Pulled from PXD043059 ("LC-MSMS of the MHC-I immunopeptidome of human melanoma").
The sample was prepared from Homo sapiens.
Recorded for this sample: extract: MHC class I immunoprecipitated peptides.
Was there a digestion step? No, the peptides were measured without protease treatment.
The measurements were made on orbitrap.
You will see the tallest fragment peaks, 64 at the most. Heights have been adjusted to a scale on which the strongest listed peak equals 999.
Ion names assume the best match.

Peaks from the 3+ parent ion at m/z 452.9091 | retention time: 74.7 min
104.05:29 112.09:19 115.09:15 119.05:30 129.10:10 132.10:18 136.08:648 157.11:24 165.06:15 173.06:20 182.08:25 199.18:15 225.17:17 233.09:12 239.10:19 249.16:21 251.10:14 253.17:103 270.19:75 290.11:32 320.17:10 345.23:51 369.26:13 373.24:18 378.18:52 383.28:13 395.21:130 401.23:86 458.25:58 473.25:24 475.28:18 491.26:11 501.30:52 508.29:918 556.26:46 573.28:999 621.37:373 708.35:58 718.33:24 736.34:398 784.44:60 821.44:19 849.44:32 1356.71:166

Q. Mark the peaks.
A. M immonium = 104.05; R-NH3 immonium = 112.09; Y immonium = 136.08; int(GD) = 173.06; y1 = 182.08; y2 = 239.10; b2-NH3 = 253.17; b2 = 270.19; a3 = 373.24; y3-NH3 = 378.18; int(LLR) = 383.28; y3 = 395.21; b3 = 401.23; b4 = 458.25; b8-NH3²⁺ = 473.25; y4-NH3 = 491.26; y4 = 508.29; b5-NH3 = 556.26; b5 = 573.28; y5 = 621.37; a6 = 708.35; b6-H2O = 718.33; b6 = 736.34; y6 = 784.44; a7 = 821.44; b7 = 849.44; prec = 1356.71

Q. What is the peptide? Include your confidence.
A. RLMGDYLLRGY
Estimated confidence: 99%

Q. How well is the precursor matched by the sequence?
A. The computed m/z is 452.9079; the error is therefore +2.6 ppm.